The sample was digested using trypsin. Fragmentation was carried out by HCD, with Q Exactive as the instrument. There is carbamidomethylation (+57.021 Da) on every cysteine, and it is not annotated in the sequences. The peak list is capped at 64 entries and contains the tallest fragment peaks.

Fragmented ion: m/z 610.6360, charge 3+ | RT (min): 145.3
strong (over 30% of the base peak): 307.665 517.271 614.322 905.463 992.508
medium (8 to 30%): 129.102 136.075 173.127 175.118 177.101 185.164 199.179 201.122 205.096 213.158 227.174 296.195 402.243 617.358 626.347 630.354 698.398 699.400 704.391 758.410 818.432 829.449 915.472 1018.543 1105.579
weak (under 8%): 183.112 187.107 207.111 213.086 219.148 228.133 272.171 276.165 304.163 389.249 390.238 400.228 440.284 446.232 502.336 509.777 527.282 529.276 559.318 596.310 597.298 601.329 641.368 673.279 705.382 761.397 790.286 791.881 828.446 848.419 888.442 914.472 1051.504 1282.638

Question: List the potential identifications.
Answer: VLVQGEPDGSSFPN(deam)GGIR
Confidence: confident, 99%

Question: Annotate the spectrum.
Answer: y1 (175.118), a2 (185.164), b2 (213.158), internal GGI (228.133), y6 2+ (307.665), y4 (402.243), b4 (440.284), y5 (517.271), y6-NH3 (597.298), y6 (614.322), b6 (626.347), b7-H2O (705.382), y7 (761.397), y8 (848.419), b11-H2O (1051.504)